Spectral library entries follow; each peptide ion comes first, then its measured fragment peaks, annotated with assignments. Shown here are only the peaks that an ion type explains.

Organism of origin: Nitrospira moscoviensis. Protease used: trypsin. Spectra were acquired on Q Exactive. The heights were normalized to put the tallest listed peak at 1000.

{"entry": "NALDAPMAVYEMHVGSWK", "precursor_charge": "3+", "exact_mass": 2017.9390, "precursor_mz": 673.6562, "ions": [[147.113, 182, "y1"], [158.093, 1000, "a2"], [159.092, 239, "imm W"], [169.060, 67, "b2-NH3"], [186.088, 646, "b2"], [281.163, 83, "b3-H2O"], [282.146, 163, "b3-NH3"], [284.125, 127, "int(DAP)"], [299.172, 300, "b3"], [333.191, 73, "y2"], [399.208, 114, "int(PMAV)"], [414.199, 68, "b4"], [477.245, 245, "y4"], [561.218, 76, "int(YEMH)"], [576.316, 196, "y5"], [713.373, 208, "y6"], [844.417, 228, "y7"], [973.458, 140, "y8"], [1136.522, 435, "y9"], [1235.589, 162, "y10"], [1306.629, 184, "y11"], [1437.673, 61, "y12"]]}
Confidence: near certain, 99%

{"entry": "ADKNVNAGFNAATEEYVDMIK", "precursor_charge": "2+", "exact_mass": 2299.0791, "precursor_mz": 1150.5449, "ions": [[186.088, 143, "int(NA)"], [186.124, 182, "int(NV-CO)"], [214.119, 243, "int(NV)"], [243.110, 81, "int(NAG)"], [243.146, 100, "int(KN)"], [244.129, 181, "int(DK)"], [247.076, 147, "int(DM)"], [259.092, 82, "int(EE)"], [260.198, 352, "y2"], [297.156, 261, "b3-H2O"], [315.167, 298, "b3"], [328.163, 71, "int(NVN)"], [342.216, 116, "int(KNV)"], [346.143, 143, "int(VDM)"], [378.168, 217, "int(YVD)"], [391.239, 495, "y3"], [399.202, 75, "int(NVNA)"], [411.200, 387, "b4-H2O"], [412.183, 388, "b4-NH3"], [429.210, 1000, "b4"], [506.266, 686, "y4"], [510.270, 146, "b5-H2O"], [511.255, 261, "b5-NH3"], [528.279, 729, "b5"], [605.334, 347, "y5"], [624.312, 74, "b6-H2O"], [625.293, 202, "b6-NH3"], [642.324, 141, "b6"], [693.320, 111, "b14-H2O++"], [696.334, 232, "b7-NH3"], [713.364, 230, "b7"], [753.353, 115, "b8-NH3"], [758.352, 80, "b15-NH3++"], [768.400, 385, "y6"], [770.392, 101, "b8"], [897.437, 231, "y7"], [917.443, 103, "b9"], [1026.482, 192, "y8"], [1031.494, 89, "b10"], [1068.476, 72, "b20-H2O++"], [1085.501, 90, "b11-NH3"], [1102.540, 79, "b11"], [1127.530, 299, "y9"], [1198.565, 286, "y10"], [1269.599, 234, "y11"], [1383.637, 278, "y12"], [1385.667, 70, "b14-H2O"], [1515.695, 72, "b15-NH3"], [1530.715, 130, "y13"], [1587.745, 427, "y14"], [1658.788, 241, "y15"], [1772.820, 316, "y16"], [1871.883, 70, "y17"]]}
Confidence: near certain, 99%

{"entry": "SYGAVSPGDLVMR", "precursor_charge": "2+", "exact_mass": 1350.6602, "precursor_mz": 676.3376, "ions": [[101.072, 140, "int(GA-CO)"], [104.054, 115, "imm M"], [112.088, 120, "imm R-NH3"], [129.066, 84, "int(GA)"], [136.076, 314, "imm Y"], [143.118, 78, "int(AV-CO)"], [157.098, 45, "int(SP-CO)"], [157.109, 50, "y1-H2O"], [158.093, 87, "y1-NH3"], [159.114, 43, "int(VS-CO)"], [169.098, 48, "int(VS-H2O)"], [171.113, 68, "int(AV)"], [175.120, 442, "y1"], [185.093, 59, "int(SP)"], [187.108, 98, "int(VS)"], [221.092, 77, "int(YG)"], [223.108, 1000, "a2"], [228.135, 104, "int(GAV)"], [251.103, 325, "b2"], [270.110, 56, "int(PGD)"], [290.116, 60, "b3-H2O"], [292.130, 89, "int(YGA)"], [306.163, 47, "y2"], [308.125, 778, "b3"], [315.168, 48, "int(GAVS)"], [351.167, 140, "a4"], [361.151, 105, "b4-H2O"], [379.162, 216, "b4"], [383.195, 88, "int(PGDL)"], [394.212, 103, "y7++"], [405.228, 46, "y3"], [482.265, 59, "int(PGDLV)"], [518.314, 355, "y4"], [690.367, 85, "y6"], [769.408, 45, "y7-H2O"], [770.395, 42, "y7-NH3"], [787.413, 625, "y7"], [857.423, 47, "y8-NH3"], [874.447, 707, "y8"], [973.515, 312, "y9"], [1044.547, 72, "y10"], [1101.574, 244, "y11"]]}
Confidence: near certain, 99%